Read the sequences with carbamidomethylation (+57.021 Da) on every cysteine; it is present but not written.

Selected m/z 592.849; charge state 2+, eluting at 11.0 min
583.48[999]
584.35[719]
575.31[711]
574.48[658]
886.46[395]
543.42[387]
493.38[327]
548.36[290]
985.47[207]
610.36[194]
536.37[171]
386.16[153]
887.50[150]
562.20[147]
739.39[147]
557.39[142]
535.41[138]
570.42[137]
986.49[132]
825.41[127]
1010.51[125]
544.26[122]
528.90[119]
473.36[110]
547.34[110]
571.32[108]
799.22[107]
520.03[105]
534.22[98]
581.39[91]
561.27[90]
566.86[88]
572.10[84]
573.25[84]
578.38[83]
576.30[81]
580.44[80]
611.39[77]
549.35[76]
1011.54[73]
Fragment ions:
473.36 y4
493.38 y8(2+)
547.34 a5
557.39 y9(2+) or b5-18
575.31 b5
576.30 b5 13C
583.48 prec-18(2+)
610.36 y5
611.39 y5 13C
739.39 y6
825.41 b7
886.46 y7
887.50 y7 13C
985.47 y8
986.49 y8 13C
1010.51 b9
1011.54 b9 13C
Candidates, best first:
1) AKVFEHIGKR [0.99]
Elemental formula: C54H89N17O13 | Cleavages seen: 7 of 9 | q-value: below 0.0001 | Measured neutral mass: 1183.683 Da | Order not fixed by the main ion series: A1-K2, G8-K9

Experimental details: Source species: Mus musculus. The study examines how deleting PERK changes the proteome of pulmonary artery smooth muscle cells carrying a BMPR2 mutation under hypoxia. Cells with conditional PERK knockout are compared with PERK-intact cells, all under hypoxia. Experimental condition: material: pulmonary artery smooth muscle cells; genotype: BMPR2 mutant, PERK conditional knockout; treatment: hypoxia. The proteins had been digested by trypsin. Data acquired on Orbitrap Fusion ETD. Fragment masses are of low resolution, good to about 0.5 m/z.